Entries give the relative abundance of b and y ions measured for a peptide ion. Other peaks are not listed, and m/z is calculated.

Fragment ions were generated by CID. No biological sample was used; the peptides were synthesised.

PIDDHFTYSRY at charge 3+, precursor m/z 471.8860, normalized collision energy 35
182.081 | 1 "y(1)" / 211.144 | 12 "b(2)" / 213.111 | 1 "y(3)²⁺" / 289.632 | 24 "b(5)²⁺" / 294.642 | 1 "y(4)²⁺" / 326.171 | 9 "b(3)" / 338.182 | 1 "y(2)" / 345.166 | 1 "y(5)²⁺" /
363.166 | 32 "b(6)²⁺" / 413.690 | 22 "b(7)²⁺" / 418.701 | 15 "y(6)²⁺" / 425.214 | 15 "y(3)" / 441.198 | 9 "b(4)" / 487.230 | 17 "y(7)²⁺" / 495.222 | 1 "b(8)²⁺" / 538.738 | 1 "b(9)²⁺" /
544.743 | 22 "y(8)²⁺" / 578.257 | 54 "b(5)" / 588.278 | 49 "y(4)" / 602.257 | 100 "y(9)²⁺" / 658.799 | 44 "y(10)²⁺" / 689.325 | 69 "y(5)" / 725.325 | 2 "b(6)" / 826.373 | 1 "b(7)" /
836.394 | 14 "y(6)" / 973.453 | 1 "y(7)" / 989.436 | 1 "b(8)" / 1088.480 | 1 "y(8)" / 1203.506 | 1 "y(9)"

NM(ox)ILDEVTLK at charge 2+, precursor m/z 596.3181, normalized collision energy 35
260.197 | 3 "y(2)" / 262.086 | 44 "b(2)" / 295.181 | 1 "y(5)²⁺" / 352.695 | 1 "y(6)²⁺" / 361.245 | 18 "y(3)" / 375.170 | 32 "b(3)" / 409.237 | 1 "y(7)²⁺" / 460.313 | 10 "y(4)" /
465.779 | 1 "y(8)²⁺" / 488.254 | 16 "b(4)" / 539.297 | 15 "y(9)²⁺" / 589.356 | 9 "y(5)" / 603.281 | 1 "b(5)" / 704.383 | 47 "y(6)" / 732.323 | 4 "b(6)" / 817.467 | 79 "y(7)" /
831.392 | 6 "b(7)" / 930.551 | 100 "y(8)" / 932.439 | 3 "b(8)" / 1045.523 | 3 "b(9)" / 1077.586 | 1 "y(9)"

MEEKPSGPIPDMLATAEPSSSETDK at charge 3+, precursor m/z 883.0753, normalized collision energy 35
259.618 | 1 "b(4)²⁺" / 261.090 | 1 "b(2)" / 262.140 | 1 "y(2)" / 290.135 | 1 "y(5)²⁺" / 308.144 | 1 "b(5)²⁺" / 351.660 | 1 "b(6)²⁺" / 363.187 | 2 "y(3)" / 377.167 | 1 "y(7)²⁺" /
390.133 | 2 "b(3)" / 425.693 | 3 "y(8)²⁺" / 485.239 | 1 "b(9)²⁺" / 490.214 | 1 "y(9)²⁺" / 492.230 | 1 "y(4)" / 518.228 | 2 "b(4)" / 525.733 | 1 "y(10)²⁺" / 576.257 | 1 "y(11)²⁺" /
579.262 | 2 "y(5)" / 591.279 | 1 "b(11)²⁺" / 615.281 | 1 "b(5)" / 656.799 | 4 "b(12)²⁺" / 666.294 | 3 "y(6)" / 668.317 | 1 "y(13)²⁺" / 702.313 | 1 "b(6)" / 713.341 | 9 "b(13)²⁺" /
733.838 | 2 "y(14)²⁺" / 748.860 | 14 "b(14)²⁺" / 753.326 | 3 "y(7)" / 759.334 | 1 "b(7)" / 791.351 | 2 "y(15)²⁺" / 799.384 | 15 "b(15)²⁺" / 834.902 | 22 "b(16)²⁺" / 839.877 | 18 "y(16)²⁺" /
850.379 | 100 "y(8)" / 856.387 | 1 "b(8)" / 896.419 | 1 "y(17)²⁺" / 899.424 | 21 "b(17)²⁺" / 947.950 | 3 "b(18)²⁺" / 969.471 | 30 "b(9)" / 973.457 | 1 "y(19)²⁺" / 979.421 | 52 "y(9)" /
991.466 | 1 "b(19)²⁺" / 1016.973 | 1 "y(20)²⁺" / 1034.982 | 1 "b(20)²⁺" / 1050.459 | 28 "y(10)" / 1065.499 | 3 "y(21)²⁺" / 1066.524 | 1 "b(10)" / 1078.498 | 1 "b(21)²⁺" / 1129.547 | 1 "y(22)²⁺" /
1151.506 | 29 "y(11)" / 1181.551 | 3 "b(11)" / 1193.543 | 3 "b(23)²⁺" / 1194.068 | 3 "y(23)²⁺" / 1222.543 | 15 "y(12)" / 1251.057 | 2 "b(24)²⁺" / 1258.589 | 1 "y(24)²⁺" / 1312.591 | 2 "b(12)" /
1335.627 | 2 "y(13)" / 1425.675 | 3 "b(13)" / 1466.668 | 1 "y(14)" / 1496.712 | 2 "b(14)" / 1581.695 | 1 "y(15)" / 1597.760 | 1 "b(15)" / 1668.797 | 1 "b(16)" / 1678.748 | 1 "y(16)" /
1797.840 | 1 "b(17)"

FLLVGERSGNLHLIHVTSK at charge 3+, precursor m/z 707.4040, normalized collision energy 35
234.145 | 8 "y(2)" / 261.160 | 14 "b(2)" / 286.164 | 1 "y(5)²⁺" / 335.193 | 4 "y(3)" / 374.244 | 9 "b(3)" / 399.248 | 2 "y(7)²⁺" / 408.242 | 5 "b(7)²⁺" / 434.261 | 4 "y(4)" /
451.758 | 1 "b(8)²⁺" / 473.312 | 5 "b(4)" / 480.269 | 2 "b(9)²⁺" / 524.319 | 3 "y(9)²⁺" / 530.334 | 2 "b(5)" / 537.291 | 8 "b(10)²⁺" / 571.320 | 12 "y(5)" / 581.341 | 7 "y(10)²⁺" /
653.367 | 13 "y(12)²⁺" / 659.376 | 9 "b(6)" / 662.362 | 40 "b(12)²⁺" / 684.404 | 38 "y(6)" / 718.904 | 10 "b(13)²⁺" / 731.418 | 5 "y(13)²⁺" / 775.446 | 14 "b(14)²⁺" / 795.939 | 8 "y(14)²⁺" /
797.488 | 21 "y(7)" / 815.477 | 13 "b(7)" / 824.450 | 48 "y(15)²⁺" / 843.976 | 11 "b(15)²⁺" / 873.984 | 41 "y(16)²⁺" / 893.510 | 10 "b(16)²⁺" / 902.509 | 8 "b(8)" / 930.526 | 100 "y(17)²⁺" /
944.034 | 10 "b(17)²⁺" / 959.531 | 12 "b(9)" / 987.068 | 12 "y(18)²⁺" / 987.550 | 12 "b(18)²⁺" / 1047.631 | 4 "y(9)" / 1073.574 | 8 "b(10)" / 1161.674 | 1 "y(10)" / 1186.658 | 16 "b(11)" /
1218.695 | 2 "y(11)" / 1323.717 | 1 "b(12)" / 1436.801 | 1 "b(13)" / 1461.828 | 1 "y(13)" / 1549.885 | 2 "b(14)"

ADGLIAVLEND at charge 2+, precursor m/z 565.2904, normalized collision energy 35
187.071 | 1 "b(2)" / 244.093 | 2 "b(3)" / 248.088 | 7 "y(2)" / 357.177 | 3 "b(4)" / 377.130 | 8 "y(3)" / 470.261 | 20 "b(5)" / 490.214 | 100 "y(4)" / 541.298 | 27 "b(6)" /
589.283 | 19 "y(5)" / 640.366 | 85 "b(7)" / 660.320 | 19 "y(6)" / 753.451 | 13 "b(8)" / 773.404 | 5 "y(7)" / 882.493 | 10 "b(9)" / 886.488 | 1 "y(8)" / 943.509 | 1 "y(9)" /
996.536 | 3 "b(10)"

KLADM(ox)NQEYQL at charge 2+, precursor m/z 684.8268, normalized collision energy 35
242.186 | 10 "b(2)" / 260.160 | 8 "y(2)" / 288.147 | 1 "b(5)²⁺" / 313.223 | 3 "b(3)" / 345.168 | 1 "b(6)²⁺" / 409.197 | 1 "b(7)²⁺" / 423.224 | 7 "y(3)" / 428.250 | 2 "b(4)" /
473.719 | 3 "b(8)²⁺" / 552.266 | 3 "y(4)" / 555.250 | 18 "b(9)²⁺" / 575.286 | 4 "b(5)" / 619.280 | 100 "b(10)²⁺" / 689.329 | 1 "b(6)" / 794.368 | 2 "y(6)" / 817.387 | 9 "b(7)" /
941.403 | 2 "y(7)" / 946.430 | 28 "b(8)" / 1056.430 | 3 "y(8)" / 1109.493 | 42 "b(9)" / 1127.467 | 1 "y(9)" / 1237.552 | 1 "b(10)" / 1240.551 | 1 "y(10)"

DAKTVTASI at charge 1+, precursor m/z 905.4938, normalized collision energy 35
290.171 | 1 "y(3)" / 315.166 | 4 "b(3)" / 391.219 | 2 "y(4)" / 416.214 | 12 "b(4)" / 490.287 | 2 "y(5)" / 515.282 | 38 "b(5)" / 591.335 | 7 "y(6)" / 616.330 | 27 "b(6)" /
687.367 | 100 "b(7)" / 719.430 | 17 "y(7)" / 774.399 | 56 "b(8)" / 790.467 | 28 "y(8)"

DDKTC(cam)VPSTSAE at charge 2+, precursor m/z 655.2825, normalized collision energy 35
219.098 | 1 "y(2)" / 231.061 | 1 "b(2)" / 306.130 | 1 "y(3)" / 359.156 | 1 "b(3)" / 360.155 | 1 "b(6)²⁺" / 407.177 | 2 "y(4)" / 452.197 | 1 "b(8)²⁺" / 460.204 | 2 "b(4)" /
494.209 | 2 "y(5)" / 502.721 | 1 "b(9)²⁺" / 540.255 | 3 "y(10)²⁺" / 546.237 | 1 "b(10)²⁺" / 581.756 | 17 "b(11)²⁺" / 591.262 | 100 "y(6)" / 597.769 | 22 "y(11)²⁺" / 620.234 | 5 "b(5)" /
690.330 | 5 "y(7)" / 719.303 | 93 "b(6)" / 816.356 | 3 "b(7)" / 850.361 | 1 "y(8)" / 903.388 | 3 "b(8)" / 951.409 | 3 "y(9)" / 1004.435 | 4 "b(9)" / 1079.504 | 1 "y(10)" /
1091.467 | 3 "b(10)" / 1162.505 | 7 "b(11)" / 1194.531 | 1 "y(11)"